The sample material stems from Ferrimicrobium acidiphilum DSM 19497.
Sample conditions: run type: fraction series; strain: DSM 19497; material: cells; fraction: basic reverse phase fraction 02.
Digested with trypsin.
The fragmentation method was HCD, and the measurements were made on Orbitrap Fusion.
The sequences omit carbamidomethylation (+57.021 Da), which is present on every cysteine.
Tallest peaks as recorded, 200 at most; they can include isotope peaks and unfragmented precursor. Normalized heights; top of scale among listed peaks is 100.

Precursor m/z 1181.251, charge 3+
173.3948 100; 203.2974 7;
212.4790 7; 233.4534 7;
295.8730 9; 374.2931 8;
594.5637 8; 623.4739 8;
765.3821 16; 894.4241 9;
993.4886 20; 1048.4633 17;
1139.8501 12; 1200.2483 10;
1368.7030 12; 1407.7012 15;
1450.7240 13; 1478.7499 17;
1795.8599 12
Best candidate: LTGFVASTPEFTAQPTVMNAASDLVVEVFGEQ(deam)GK, low
Fragment assignments:
765.3821 → y7
894.4241 → y8
993.4886 → y9
1407.7012 → y13
1450.7240 → b14
1478.7499 → y14